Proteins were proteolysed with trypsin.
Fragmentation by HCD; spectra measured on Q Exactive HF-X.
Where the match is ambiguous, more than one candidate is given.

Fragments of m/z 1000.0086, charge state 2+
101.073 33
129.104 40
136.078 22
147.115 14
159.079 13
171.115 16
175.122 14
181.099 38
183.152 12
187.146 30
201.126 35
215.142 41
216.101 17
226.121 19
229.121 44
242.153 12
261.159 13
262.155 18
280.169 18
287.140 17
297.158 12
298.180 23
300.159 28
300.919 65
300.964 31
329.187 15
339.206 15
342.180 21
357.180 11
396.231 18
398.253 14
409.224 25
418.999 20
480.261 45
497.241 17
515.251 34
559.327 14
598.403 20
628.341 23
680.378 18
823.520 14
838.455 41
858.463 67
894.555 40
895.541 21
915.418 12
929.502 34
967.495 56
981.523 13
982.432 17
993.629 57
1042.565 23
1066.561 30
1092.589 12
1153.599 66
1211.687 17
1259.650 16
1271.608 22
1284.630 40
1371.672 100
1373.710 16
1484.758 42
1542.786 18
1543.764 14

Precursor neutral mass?
1998.003 Da, the result of (m/z minus 1.00728) times 2.

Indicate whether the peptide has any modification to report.
No modifications to list.

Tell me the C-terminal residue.
R (arginine).

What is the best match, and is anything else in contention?
  DIASQISMSVEGTTVAFSR, confident

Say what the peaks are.
101.073 [immonium Q] | 175.122 [y1] | 201.126 [a2] | 229.121 [b2] | 262.155 [y2] | 287.140 [internal ASQ] | 300.159 [b3] | 329.187 [internal SQI] | 409.224 [y3] | 480.261 [y4] | 497.241 [b5-H2O] | 515.251 [b5] | 628.341 [b6] | 680.378 [y6] | 838.455 [y8] | 967.495 [y9] | 1066.561 [y10] | 1153.599 [y11] | 1284.630 [y12] | 1371.672 [y13] | 1484.758 [y14]

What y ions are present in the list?
y1, y2, y3, y4, y6, y8, y9, y10, y11, y12, y13 and y14.

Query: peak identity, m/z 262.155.
The signal at m/z 262.155 corresponds to y2, namely the last 2 residues (SR), charge 1+.

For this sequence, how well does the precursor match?
The m/z should be 999.9937 in theory, so the error is +14.9 ppm.

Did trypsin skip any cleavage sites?
There are none.